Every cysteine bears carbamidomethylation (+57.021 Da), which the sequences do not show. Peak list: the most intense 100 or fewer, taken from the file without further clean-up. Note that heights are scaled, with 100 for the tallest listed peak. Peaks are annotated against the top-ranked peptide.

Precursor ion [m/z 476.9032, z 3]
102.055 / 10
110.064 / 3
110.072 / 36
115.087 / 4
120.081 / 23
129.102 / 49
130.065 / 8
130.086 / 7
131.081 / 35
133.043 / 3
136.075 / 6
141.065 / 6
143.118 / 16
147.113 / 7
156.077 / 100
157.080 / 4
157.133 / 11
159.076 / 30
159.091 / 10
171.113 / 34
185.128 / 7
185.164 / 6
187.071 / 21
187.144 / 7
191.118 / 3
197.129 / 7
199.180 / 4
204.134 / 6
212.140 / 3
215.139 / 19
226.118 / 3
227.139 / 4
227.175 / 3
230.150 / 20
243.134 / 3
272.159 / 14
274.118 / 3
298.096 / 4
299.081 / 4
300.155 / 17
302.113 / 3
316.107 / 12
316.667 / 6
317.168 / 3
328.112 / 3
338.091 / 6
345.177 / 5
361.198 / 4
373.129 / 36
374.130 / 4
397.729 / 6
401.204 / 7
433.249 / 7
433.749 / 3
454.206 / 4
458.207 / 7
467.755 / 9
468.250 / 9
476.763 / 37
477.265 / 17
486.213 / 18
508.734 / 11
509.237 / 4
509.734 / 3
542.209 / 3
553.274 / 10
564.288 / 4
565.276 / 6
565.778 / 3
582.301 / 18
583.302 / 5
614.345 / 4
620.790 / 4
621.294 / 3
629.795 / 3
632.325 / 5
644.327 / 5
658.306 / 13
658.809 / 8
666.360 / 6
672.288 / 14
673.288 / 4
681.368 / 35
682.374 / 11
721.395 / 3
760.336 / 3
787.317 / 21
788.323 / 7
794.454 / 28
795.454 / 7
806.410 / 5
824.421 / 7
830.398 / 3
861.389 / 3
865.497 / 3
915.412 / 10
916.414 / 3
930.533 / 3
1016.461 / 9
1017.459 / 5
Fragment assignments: immonium E = 102.055 | immonium H = 110.072 | immonium C(cam) = 133.043 | a2 = 143.118 | y1 = 156.077 | y1 M+1 = 157.080 | int. GE-28 = 159.076 | immonium W = 159.091 | b2 = 171.113 | int. GE = 187.071 | int. IT-28 = 187.144 | int. IT-18 = 197.129 | int. TK-18 = 212.140 | int. IT = 215.139 | int. TK = 230.150 | int. EI = 243.134 | a3 = 272.159 | int. DW-28 = 274.118 | y2-18 = 298.096 | b3 = 300.155 | int. DW = 302.113 | y2 = 316.107 | int. TKD = 345.177 | y3 = 373.129 | y3 M+1 = 374.130 | int. GEIT = 401.204 | y7(2+) = 458.207 | y4 = 486.213 | y8(2+) = 508.734 | y8(2+) M+1 = 509.237 | y8(2+) M+2 = 509.734 | y9(2+) = 565.276 | y9(2+) M+1 = 565.778 | y10-18(2+) = 620.790 | y10-18(2+) M+1 = 621.294 | y10(2+) = 629.795 | y11(2+) = 658.306 | y11(2+) M+1 = 658.809 | y5 = 672.288 | y5 M+1 = 673.288 | y6 = 787.317 | y6 M+1 = 788.323 | y7 = 915.412 | y7 M+1 = 916.414 | y8 = 1016.461 | y8 M+1 = 1017.459
Sequence: LGEITKDWLGCH
Confidence in the match: 0.99
PTMs: only the fixed ones; Molecular formula: C63H97N17O19S; Calculated mass: 1427.6867 Da; Precursor error: +0.7 ppm; Explained intensity: 55%; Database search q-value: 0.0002; Measured neutral mass: 1427.688 Da; Stretches of unproven order: none

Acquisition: Origin (species): Salmo salar. The sample: material: blood serum. The proteins had been digested by trypsin. Instrument: Q Exactive, HCD.